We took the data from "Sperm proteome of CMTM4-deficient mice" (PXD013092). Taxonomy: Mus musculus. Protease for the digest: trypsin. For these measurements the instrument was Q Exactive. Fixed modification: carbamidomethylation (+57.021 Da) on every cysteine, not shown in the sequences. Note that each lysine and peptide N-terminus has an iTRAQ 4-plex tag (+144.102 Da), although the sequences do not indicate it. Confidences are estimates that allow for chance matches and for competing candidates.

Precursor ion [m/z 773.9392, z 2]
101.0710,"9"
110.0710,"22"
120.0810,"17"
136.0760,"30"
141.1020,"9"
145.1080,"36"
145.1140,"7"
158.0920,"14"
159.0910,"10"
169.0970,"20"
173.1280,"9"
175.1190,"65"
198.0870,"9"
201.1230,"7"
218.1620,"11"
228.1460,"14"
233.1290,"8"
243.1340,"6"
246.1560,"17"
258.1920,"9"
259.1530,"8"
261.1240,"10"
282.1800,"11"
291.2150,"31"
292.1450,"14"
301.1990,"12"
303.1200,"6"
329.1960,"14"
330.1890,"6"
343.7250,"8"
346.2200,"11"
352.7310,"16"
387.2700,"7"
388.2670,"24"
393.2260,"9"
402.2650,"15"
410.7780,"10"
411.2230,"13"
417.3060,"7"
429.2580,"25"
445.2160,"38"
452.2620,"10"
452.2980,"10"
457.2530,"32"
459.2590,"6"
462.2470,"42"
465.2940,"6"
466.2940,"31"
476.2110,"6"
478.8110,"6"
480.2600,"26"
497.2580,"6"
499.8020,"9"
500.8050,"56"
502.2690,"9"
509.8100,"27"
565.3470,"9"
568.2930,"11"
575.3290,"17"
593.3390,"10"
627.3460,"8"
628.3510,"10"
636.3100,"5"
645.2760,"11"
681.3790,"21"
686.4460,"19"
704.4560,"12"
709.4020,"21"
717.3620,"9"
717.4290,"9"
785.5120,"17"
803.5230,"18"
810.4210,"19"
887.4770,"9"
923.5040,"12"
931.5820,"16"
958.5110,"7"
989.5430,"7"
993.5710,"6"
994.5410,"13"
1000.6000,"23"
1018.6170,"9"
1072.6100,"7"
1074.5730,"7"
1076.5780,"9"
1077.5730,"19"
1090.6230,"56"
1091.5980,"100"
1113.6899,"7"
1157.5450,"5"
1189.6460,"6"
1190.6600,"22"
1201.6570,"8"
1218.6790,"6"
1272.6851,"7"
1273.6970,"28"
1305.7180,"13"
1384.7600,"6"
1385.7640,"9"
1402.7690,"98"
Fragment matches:
immonium Q	101.07
immonium Y	136.08
whole tag	145.11
y1-NH3	158.09
y1	175.12
a2	301.20
b2	329.20
a3	429.26
b3	457.25
y4-NH3	459.26
b5	717.36
y7	717.43
b7	887.48
b8	958.51
y9	993.57
y10-H2O	1072.61
y10	1090.62
y11-NH3	1201.66
y11	1218.68
y12	1305.72
Possible sequences: {"PSQPYLGALSLTR": 0.99}
Mods: only the fixed ones
Monoisotopic mass: 1545.8637 Da
Precursor error: +0.1 ppm
Bond coverage: 9 of 12
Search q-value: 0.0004
Source protein: Luteinizing hormone beta (Lhb, A0A571BEL8)
Location: 242-254
Neutral mass: 1545.864 Da